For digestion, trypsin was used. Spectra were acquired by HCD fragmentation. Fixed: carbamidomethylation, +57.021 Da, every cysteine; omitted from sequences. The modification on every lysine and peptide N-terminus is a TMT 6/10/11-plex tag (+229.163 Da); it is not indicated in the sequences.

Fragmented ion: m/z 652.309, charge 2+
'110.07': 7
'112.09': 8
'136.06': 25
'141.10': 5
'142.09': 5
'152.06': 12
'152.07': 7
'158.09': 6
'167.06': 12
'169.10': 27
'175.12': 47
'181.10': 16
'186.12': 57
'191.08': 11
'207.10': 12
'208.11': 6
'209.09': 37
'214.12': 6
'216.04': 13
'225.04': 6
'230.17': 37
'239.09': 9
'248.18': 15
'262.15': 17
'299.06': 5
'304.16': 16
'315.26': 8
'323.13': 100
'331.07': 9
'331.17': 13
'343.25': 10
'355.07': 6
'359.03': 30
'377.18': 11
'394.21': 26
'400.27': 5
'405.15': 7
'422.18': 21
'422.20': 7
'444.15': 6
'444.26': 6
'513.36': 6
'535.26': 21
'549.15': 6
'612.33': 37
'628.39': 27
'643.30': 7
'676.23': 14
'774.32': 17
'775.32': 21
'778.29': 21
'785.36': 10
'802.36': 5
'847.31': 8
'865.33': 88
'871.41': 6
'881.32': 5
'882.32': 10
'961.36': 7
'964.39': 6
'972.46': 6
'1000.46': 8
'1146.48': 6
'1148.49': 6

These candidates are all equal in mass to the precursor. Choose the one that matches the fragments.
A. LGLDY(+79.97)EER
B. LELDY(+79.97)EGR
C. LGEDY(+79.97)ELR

The peptide is LGLDY(+79.97)EER (A). Per candidate, the matched b and y ions number 10 for A, 3 for B and 4 for C.

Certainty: near certain
Peak labels:
175.12 → y1
304.16 → y2
676.23 → y4
961.36 → y7
343.25 → b1
400.27 → b2
513.36 → b3
628.39 → b4
871.41 → b5
1000.46 → b6
158.09 → y1-NH3
315.26 → a1
972.46 → a6
643.30 → precursor-H2O++
112.09 → R-NH3 immonium
216.04 → Y(ph) immonium
230.17 → tag ion